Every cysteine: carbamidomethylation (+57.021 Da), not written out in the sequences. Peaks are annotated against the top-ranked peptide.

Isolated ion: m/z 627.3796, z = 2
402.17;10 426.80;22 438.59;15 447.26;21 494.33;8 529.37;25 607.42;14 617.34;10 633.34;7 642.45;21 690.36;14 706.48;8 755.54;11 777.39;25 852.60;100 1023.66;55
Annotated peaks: 529.37 -> y5 | 642.45 -> y6 +L | 755.54 -> y7 +L | 852.60 -> y8 +P | 426.80 -> y8++ | 1023.66 -> y10 +GN | 402.17 -> b4 | 494.33 -> internal PLLGL | 607.42 -> internal PLLGLL
Likeliest peptide: TEGNPLLGLLVK
Confidence in the match: 90%
Elemental formula: C57H100N14O17 | Mass error: +4.4 ppm | Matched intensity: 73% | Bond coverage: 5 of 11

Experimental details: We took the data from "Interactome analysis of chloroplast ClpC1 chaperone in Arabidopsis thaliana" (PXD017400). The specimen is from Arabidopsis thaliana. Recorded for this sample: material: rosette leaf, StrepTactin affinity eluate. Proteins were digested with trypsin. The mass spectrometer was Q Exactive.